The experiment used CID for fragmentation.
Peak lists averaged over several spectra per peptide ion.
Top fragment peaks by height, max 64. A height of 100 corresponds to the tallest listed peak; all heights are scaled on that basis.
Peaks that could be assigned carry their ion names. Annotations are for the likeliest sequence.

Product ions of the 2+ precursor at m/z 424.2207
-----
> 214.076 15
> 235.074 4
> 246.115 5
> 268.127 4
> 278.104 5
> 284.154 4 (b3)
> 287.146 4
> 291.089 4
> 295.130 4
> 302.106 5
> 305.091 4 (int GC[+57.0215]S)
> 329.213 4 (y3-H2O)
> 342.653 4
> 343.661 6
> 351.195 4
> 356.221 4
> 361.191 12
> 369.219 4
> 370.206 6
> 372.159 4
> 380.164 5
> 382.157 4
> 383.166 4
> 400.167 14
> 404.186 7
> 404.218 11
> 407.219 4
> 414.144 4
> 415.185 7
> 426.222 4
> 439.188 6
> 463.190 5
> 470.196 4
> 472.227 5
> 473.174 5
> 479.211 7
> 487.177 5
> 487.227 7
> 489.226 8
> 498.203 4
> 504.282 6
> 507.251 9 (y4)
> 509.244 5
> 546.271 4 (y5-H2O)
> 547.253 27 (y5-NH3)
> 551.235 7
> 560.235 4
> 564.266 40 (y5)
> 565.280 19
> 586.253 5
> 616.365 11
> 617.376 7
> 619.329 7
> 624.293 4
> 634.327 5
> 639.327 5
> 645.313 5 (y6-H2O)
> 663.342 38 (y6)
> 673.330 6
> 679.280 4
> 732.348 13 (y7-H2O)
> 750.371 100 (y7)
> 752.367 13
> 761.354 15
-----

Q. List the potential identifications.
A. PSVGC[+57.0215]SIK
Confidence: 99%

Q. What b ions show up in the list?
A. b3.

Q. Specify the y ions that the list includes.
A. y4, y5, y6 and y7.

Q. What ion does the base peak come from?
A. The peak at m/z 750.371 is the ion y7, which here means the last 7 residues (SVGCSIK), charge 1+.